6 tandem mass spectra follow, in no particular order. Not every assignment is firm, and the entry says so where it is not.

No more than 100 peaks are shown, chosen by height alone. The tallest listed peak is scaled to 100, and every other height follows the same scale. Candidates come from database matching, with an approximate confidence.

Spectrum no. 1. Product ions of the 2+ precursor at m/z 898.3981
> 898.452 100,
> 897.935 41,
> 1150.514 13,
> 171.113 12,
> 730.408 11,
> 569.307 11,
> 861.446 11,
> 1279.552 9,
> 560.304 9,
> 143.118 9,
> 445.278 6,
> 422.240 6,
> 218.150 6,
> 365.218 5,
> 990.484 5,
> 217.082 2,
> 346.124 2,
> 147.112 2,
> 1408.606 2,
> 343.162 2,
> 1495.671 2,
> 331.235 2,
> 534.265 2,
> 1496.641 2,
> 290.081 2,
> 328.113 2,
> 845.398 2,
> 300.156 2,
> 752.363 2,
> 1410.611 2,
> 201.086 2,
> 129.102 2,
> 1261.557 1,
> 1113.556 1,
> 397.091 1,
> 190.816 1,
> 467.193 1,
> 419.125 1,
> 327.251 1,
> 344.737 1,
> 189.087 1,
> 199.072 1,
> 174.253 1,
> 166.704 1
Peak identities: 129.102 [y(1)-H2O], 143.118 [a(2)], 147.112 [y(1)], 171.113 [b(2)], 189.087 [int. ES-CO], 199.072 [int. ES-H2O], 201.086 [int. AE], 217.082 [int. ES], 218.150 [y(2)], 290.081 [int. EC(+57.02)], 300.156 [b(3)], 328.113 [int. ESE-H2O], 331.235 [y(3)], 343.162 [int. IDN], 346.124 [int. ESE], 419.125 [int. EEC(+57.02)], 445.278 [y(4)], 560.304 [y(5)], 730.408 [y(7)], 861.446 [y(8)], 990.484 [y(9)], 1150.514 [y(10)], 1261.557 [y(11)-H2O], 1279.552 [y(11)], 1408.606 [y(12)]
Top hit: VAESEEC(+57.02)EMGIDNLAK selected as M+1 (99%)
Modifications: carbamidomethylation on C7 | Elemental formula: C72H119N19O30S2 | Calculated mass: 1793.7812 Da | Intensity explained: 39% | Source protein: Rac GTPase-activating protein 1-like (LOC113498709, A0A7E5W1X3)

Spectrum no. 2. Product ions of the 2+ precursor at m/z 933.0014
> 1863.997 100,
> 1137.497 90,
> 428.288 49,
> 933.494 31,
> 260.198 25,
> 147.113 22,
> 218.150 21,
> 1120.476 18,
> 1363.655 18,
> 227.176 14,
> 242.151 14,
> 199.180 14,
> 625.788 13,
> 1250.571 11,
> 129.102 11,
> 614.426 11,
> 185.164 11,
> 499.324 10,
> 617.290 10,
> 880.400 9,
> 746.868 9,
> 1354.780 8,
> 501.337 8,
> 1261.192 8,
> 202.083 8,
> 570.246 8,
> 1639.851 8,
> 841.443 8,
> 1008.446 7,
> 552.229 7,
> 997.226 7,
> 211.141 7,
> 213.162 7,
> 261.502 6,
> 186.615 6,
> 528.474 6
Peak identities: 129.102 [y(1)-H2O], 147.113 [y(1)], 199.180 [int. IL-CO], 227.176 [int. IL], 242.151 [int. LQ], 260.198 [y(2)], 501.337 [y(4)], 614.426 [y(5)], 617.290 [b(11)-NH3++], 625.788 [b(11)++], 880.400 [b(8)], 1008.446 [b(9)], 1120.476 [b(10)-NH3], 1137.497 [b(10)], 1250.571 [b(11)], 1354.780 [y(11)], 1363.655 [b(12)], 1863.997 [p]
Top hit: SPTSHNQQQEILQILK selected as M+1 (99%)
Modifications: none | Elemental formula: C80H134N24O27 | Calculated mass: 1862.9850 Da | Intensity explained: 65%

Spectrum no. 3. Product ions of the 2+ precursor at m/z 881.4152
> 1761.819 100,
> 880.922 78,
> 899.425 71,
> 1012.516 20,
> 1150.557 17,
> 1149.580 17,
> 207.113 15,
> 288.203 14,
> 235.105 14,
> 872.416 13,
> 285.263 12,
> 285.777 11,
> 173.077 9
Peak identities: 207.113 [a(2)], 235.105 [b(2)], 288.203 [y(2)], 872.416 [p-NH3++], 880.922 [p++], 899.425 [y(7)], 1012.516 [y(8)], 1149.580 [y(9)]
Top hit: SFFTEHLHTDEEIR selected as M+1 (90%)
Modifications: none | Elemental formula: C78H113N21O26 | Calculated mass: 1759.8166 Da | Intensity explained: 62%

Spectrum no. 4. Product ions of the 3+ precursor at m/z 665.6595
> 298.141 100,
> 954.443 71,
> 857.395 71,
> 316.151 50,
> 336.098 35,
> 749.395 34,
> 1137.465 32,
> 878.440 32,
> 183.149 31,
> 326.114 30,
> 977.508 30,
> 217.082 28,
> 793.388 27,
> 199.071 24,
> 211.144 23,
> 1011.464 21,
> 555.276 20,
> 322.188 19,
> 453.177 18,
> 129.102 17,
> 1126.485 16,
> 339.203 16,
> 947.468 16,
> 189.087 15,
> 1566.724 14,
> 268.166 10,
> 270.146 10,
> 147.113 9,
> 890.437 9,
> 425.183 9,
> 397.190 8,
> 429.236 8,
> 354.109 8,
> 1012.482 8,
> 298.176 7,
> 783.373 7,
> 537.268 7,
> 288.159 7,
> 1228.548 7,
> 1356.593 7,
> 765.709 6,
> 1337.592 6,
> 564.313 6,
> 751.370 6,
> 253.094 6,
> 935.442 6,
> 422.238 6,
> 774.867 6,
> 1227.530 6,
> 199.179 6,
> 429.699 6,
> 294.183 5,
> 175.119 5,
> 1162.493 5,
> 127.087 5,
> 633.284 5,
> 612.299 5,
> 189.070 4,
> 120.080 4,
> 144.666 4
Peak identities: 120.080 [imm F], 129.102 [y(1)-H2O], 147.113 [y(1)], 183.149 [int. LP-CO], 189.087 [a(2)], 199.071 [b(2)-H2O], 211.144 [int. LP], 217.082 [b(2)], 268.166 [int. PLG], 288.159 [a(3)], 294.183 [y(2)], 298.141 [b(3)-H2O], 316.151 [b(3)], 339.203 [int. PLGA], 429.236 [b(4)], 555.276 [int. PLGATD], 751.370 [y(15)-CH4SO++], 774.867 [y(15)-NH3++], 783.373 [y(15)++], 793.388 [y(7)-CH4SO], 857.395 [y(7)], 947.468 [y(9)-CH4SO], 954.443 [y(8)], 1011.464 [y(9)], 1126.485 [y(10)], 1227.530 [y(11)], 1337.592 [y(13)-H2O]
Top hit: DTVLPLGATDGPPTM(+15.99)MSFK selected as M+1 (50%) or DTVLPLGATDGPPTMM(+15.99)SFK selected as M+1 (45%)
Too few site-determining ions to place the modification firmly.
Source protein: Serrate RNA effector molecule homolog (LOC113496972, A0A7E5VVN6)

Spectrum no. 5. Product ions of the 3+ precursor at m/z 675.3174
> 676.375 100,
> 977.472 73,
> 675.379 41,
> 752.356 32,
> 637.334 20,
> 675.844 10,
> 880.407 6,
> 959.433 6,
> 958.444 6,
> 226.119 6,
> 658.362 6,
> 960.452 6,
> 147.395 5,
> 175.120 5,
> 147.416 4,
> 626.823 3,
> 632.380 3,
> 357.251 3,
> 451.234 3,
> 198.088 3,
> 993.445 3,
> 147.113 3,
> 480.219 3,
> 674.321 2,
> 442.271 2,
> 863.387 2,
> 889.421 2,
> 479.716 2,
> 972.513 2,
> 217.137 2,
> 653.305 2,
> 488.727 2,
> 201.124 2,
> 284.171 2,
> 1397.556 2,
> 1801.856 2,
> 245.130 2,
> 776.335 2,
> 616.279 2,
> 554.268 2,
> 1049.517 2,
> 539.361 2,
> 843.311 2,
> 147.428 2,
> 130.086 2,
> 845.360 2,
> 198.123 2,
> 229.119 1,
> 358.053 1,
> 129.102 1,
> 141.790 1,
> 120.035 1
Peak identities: 175.120 [y(1)], 226.119 [y(3)++], 451.234 [y(3)], 637.334 [y(5)], 674.321 [int. PQN(+0.98)SVF], 752.356 [y(6)], 863.387 [y(7)-NH3], 880.407 [y(7)], 889.421 [b(9)], 958.444 [b(10)-H2O], 959.433 [b(10)-NH3], 960.452 [y(8)-NH3], 977.472 [y(8)]
Top hit: IPGSSMTSQSAPQN(+0.98)SVFER (90%)
Modifications: deamidation on N14 | Elemental formula: C84H134N24O32S | Calculated mass: 2022.9317 Da | Intensity explained: 42% | Source protein: Uncharacterized protein LOC113498898 isoform X1 (LOC113498898, A0A7E5W2X2)

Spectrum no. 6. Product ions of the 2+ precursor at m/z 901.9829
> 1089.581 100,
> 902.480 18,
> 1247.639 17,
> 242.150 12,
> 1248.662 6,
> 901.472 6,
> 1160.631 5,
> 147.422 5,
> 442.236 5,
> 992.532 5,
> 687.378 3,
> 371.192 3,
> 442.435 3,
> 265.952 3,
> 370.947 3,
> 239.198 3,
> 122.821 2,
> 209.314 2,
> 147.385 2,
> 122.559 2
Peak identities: 242.150 [b(2)], 371.192 [b(3)], 442.236 [b(4)], 687.378 [y(7)], 992.532 [y(10)], 1089.581 [y(11)], 1160.631 [y(12)], 1247.639 [y(13)]
Top hit: LQEALSAPPAHAAEAVAR selected as M+1 (90%)
Modifications: none | Elemental formula: C78H128N24O25 | Calculated mass: 1800.9482 Da | Intensity explained: 73% | Source protein: Uncharacterized protein LOC113494126 isoform X1 (LOC113494126, A0A7E5VIJ3)

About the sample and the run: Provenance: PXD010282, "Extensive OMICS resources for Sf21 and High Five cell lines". The study covers Spodoptera frugiperda and Trichoplusia ni. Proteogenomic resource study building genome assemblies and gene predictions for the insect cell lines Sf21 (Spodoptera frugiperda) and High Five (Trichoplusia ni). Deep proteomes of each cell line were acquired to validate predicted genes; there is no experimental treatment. Digest: trypsin. The peak lists were processed by MaxQuant, which moves fragments of known charge to their 1+ m/z.